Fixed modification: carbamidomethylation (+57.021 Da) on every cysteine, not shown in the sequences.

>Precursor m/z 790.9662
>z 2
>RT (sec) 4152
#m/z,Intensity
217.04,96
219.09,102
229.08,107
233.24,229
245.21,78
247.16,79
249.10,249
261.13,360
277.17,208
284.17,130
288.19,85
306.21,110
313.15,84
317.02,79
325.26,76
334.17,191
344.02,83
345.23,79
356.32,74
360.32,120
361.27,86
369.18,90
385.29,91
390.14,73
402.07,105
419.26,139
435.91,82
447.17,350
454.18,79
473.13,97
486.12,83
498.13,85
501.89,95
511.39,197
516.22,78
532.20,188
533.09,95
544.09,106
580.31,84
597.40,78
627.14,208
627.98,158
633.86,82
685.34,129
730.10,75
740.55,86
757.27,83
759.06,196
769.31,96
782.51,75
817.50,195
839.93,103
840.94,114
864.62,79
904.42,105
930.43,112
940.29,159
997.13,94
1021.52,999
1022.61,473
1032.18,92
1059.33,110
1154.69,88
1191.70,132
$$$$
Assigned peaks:
y9: 1021.52
y9++: 511.39
y11: 1191.70
b2: 277.17
b3: 390.14
b4: 447.17
a2: 249.10
a4 or y3-H2O: 419.26
a5 or y4-H2O: 532.20
y9 isotope: 1022.61
Likeliest peptide: YLLGIPGVAFLYVR
Confidence: 90%
Theoretical neutral mass: 1579.9126 Da
Precursor error: +3.3 ppm
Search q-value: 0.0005
Protein match: Uncharacterized aminotransferase YcbU (ycbU, P42253)
Position in protein: 208-221
Taxon: Bacillus subtilis

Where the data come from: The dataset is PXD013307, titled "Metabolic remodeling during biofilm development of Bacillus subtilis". The sample derives from Bacillus subtilis subsp. subtilis NCIB 3610 = ATCC 6051 = DSM 10. Sample conditions: strain: NCIB 3610; material: pellicle biofilm cells; time: 28 h. Digestion was done with trypsin. Precursors were fragmented using HCD. The fragment scans are low resolution (about ±0.5 m/z).